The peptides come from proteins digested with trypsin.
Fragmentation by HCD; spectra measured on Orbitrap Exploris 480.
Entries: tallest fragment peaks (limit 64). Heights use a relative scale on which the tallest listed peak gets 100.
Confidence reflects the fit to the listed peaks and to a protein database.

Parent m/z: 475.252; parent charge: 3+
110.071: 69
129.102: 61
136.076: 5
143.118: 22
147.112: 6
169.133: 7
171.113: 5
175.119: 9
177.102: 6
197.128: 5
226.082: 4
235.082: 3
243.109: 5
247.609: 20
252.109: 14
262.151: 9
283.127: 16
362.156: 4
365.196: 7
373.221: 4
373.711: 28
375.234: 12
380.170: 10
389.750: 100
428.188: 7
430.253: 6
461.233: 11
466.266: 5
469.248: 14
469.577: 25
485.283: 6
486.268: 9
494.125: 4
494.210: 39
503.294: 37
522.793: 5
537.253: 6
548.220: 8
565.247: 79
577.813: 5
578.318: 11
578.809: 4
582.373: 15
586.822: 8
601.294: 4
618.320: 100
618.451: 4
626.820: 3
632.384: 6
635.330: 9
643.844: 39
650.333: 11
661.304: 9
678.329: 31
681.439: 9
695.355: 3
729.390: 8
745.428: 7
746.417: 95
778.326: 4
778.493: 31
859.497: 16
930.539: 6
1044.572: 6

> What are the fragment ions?
175.119 (y1 +R), 262.151 (y2 +S), 375.234 (y3 +L), 503.294 (y4 +Q), 618.320 (y5 +D), 746.417 (y6 +K), 373.711 (y6++), 859.497 (y7 +I), 430.253 (y7++), 930.539 (y8 +A), 1044.572 (y9 +N), 522.793 (y9++), 586.822 (y10++ +Q), 643.844 (y11++ +N), 252.109 (b2 +HN), 380.170 (b3 +Q), 494.210 (b4 +N), 247.609 (b4++), 565.247 (b5 +A), 283.127 (b5++), 678.329 (b6 +I), 461.233 (b8++ +KD), 485.283 (y4-H2O), 486.268 (y4-NH3), 601.294 (y5-NH3), 729.390 (y6-NH3), 365.196 (y6-NH3++), 577.813 (y10-H2O++), 635.330 (y11-NH3++), 235.082 (b2-NH3), 362.156 (b3-H2O), 548.220 (b5-NH3), 661.304 (b6-NH3), 537.253 (a5), 650.333 (a6), 469.248 (precursor-H2O+++), 469.577 (precursor-NH3+++), 243.109 (internal-NQ), 428.188 (internal-NQNA), 110.071 (immonium H)

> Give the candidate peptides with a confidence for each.
HNQNAIKDQLSR - firm, 99%

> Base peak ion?
mz=618.320; ion=y5; description=the last 5 residues (DQLSR), charge 1+

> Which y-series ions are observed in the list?
y1, y2, y3, y4, y5, y6, y7, y8, y9, y10 and y11.

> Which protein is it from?
Tyrosine--tRNA ligase (tyrS, F0RE61, Cellulophaga lytica), residues 96 to 107.

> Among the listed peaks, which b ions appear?
b2, b3, b4, b5, b6 and b8.